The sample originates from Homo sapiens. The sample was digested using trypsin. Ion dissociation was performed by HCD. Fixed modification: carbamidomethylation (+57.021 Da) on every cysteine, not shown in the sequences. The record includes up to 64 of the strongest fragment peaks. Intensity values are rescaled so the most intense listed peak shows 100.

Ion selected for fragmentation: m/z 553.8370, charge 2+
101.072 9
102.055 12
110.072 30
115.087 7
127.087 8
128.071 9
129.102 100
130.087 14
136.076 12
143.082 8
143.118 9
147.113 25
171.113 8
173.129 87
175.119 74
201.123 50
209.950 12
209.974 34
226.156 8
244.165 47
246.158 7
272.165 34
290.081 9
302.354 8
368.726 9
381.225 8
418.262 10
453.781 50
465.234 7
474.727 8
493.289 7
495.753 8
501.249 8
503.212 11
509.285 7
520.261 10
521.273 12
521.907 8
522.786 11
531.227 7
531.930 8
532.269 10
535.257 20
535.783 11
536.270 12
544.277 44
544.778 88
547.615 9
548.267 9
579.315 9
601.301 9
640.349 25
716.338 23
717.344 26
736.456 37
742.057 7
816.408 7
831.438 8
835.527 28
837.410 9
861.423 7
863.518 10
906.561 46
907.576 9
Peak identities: y(1) +K = 147.113 | y(2) +P = 244.165 | y(3) +H = 381.225 | y(4) +Q = 509.285 | y(6) +KV = 736.456 | y(6)^2+ = 368.726 | y(7) +V = 835.527 | y(7)^2+ = 418.262 | y(8) +A = 906.561 | y(8)^2+ = 453.781 | b(2) +TV = 201.123 | b(3) +A = 272.165 | b(8) = 863.518 | y(1)-18 = 129.102 | y(1)-17 = 130.087 | y(2)-18 = 226.156 | a(2) = 173.129 | KVQH internal = 493.289 | imm. Q = 101.072 | imm. H = 110.072
Possible peptides:
  TVAVKVQHPK, high, 99%
Modified residues: none; Chemical formula: C50H87N15O13; Mass error: -1.2 ppm; Explained intensity: 49%